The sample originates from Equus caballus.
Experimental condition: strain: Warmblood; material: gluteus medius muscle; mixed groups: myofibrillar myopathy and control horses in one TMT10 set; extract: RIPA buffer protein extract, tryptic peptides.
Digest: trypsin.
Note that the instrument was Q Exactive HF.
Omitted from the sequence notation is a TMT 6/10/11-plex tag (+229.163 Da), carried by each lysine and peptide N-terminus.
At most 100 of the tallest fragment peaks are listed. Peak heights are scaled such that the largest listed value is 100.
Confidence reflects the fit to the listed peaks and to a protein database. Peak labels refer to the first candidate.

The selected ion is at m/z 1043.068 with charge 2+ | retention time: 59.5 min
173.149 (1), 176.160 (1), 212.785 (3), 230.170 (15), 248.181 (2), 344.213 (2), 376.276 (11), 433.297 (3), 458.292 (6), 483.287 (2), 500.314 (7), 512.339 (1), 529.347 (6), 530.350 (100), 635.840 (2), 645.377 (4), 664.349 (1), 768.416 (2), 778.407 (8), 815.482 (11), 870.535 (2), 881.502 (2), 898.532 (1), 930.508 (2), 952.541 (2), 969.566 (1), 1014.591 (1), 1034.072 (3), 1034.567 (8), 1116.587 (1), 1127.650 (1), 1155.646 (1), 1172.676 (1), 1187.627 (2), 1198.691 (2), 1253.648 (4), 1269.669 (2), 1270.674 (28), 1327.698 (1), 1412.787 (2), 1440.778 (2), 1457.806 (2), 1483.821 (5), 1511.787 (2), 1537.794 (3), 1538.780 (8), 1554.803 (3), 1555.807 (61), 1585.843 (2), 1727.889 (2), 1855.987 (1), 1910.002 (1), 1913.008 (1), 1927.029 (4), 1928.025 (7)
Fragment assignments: y1 (376.276); y2 (433.297); y3 (530.350); y4 (645.377); y6 (815.482); y7 (930.508); y8 (1116.587); y9 (1187.627); y13 (1585.843); b1 (344.213); b2 (500.314); b6 (898.532); b7 (969.566); b8 (1155.646); b9 (1270.674); b9 2+ (635.840); b10 (1327.698); b10 2+ (664.349); b11 (1440.778); b12 (1555.807); b12 2+ (778.407); y3-H2O (512.339); b2-NH3 (483.287); b5-NH3 (768.416); b6-NH3 (881.502); b7-NH3 (952.541); b9-NH3 (1253.648); b12-H2O (1537.794); b12-NH3 (1538.780); a6 (870.535); a8 (1127.650); a11 (1412.787); precursor-H2O 2+ (1034.072); precursor-NH3 2+ (1034.567); tag ion (230.170)
Best candidate: NRPTSIAWDGLDPGK
Estimated probability: 0.99
Monoisotopic mass: 2084.1420 Da; Matched intensity: 85%; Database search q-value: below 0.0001